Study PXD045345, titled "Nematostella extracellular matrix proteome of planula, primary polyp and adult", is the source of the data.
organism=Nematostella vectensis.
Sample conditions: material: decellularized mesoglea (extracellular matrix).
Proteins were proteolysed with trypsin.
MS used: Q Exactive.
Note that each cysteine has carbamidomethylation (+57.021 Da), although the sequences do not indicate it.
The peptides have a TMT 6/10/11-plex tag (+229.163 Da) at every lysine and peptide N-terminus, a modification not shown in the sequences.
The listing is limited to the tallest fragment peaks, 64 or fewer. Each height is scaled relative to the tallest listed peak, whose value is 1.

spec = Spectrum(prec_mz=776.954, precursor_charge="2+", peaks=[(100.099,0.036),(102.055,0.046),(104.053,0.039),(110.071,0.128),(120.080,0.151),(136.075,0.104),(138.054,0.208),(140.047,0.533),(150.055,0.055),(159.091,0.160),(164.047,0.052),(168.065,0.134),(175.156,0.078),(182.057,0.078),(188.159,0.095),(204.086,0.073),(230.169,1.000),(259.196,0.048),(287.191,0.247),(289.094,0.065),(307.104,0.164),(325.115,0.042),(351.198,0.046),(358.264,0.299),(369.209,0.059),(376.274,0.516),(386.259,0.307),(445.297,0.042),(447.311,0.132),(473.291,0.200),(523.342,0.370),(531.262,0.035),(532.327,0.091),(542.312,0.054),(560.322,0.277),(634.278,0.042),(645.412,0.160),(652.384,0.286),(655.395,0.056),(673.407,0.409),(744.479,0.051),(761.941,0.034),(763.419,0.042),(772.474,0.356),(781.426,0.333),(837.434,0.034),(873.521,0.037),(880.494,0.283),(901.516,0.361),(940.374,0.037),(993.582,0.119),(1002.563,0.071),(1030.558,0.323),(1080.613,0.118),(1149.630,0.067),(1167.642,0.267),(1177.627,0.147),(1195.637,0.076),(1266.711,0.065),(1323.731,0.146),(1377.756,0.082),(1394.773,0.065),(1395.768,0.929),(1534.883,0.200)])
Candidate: GVSSLVEEFK [99%]
Formula: C65[13C]8H119N13[15N]2O21
Calculated monoisotopic mass: 1551.8914 Da
Neutral mass: 1551.893 Da
Stretches of unproven order: none
Assignments: E immonium (102.055) | F immonium (120.080) | tag ion (230.169) | a1 (259.196) | b1 (287.191) | a2 (358.264) | y1 (376.274) | b2 (386.259) | a3 (445.297) | b3 (473.291) | y2 (523.342) | a4 (532.327) | b4-H2O (542.312) | b4 (560.322) | a5 (645.412) | y3 (652.384) | b5-H2O (655.395) | b5 (673.407) | a6 (744.479) | y4-H2O (763.419) | b6 (772.474) | y4 (781.426) | a7 (873.521) | y5 (880.494) | b7 (901.516) | y6 (993.582) | a8 (1002.563) | b8 (1030.558) | y7 (1080.613) | y8-H2O (1149.630) | y8 (1167.642) | b9 (1177.627) | y9 (1266.711)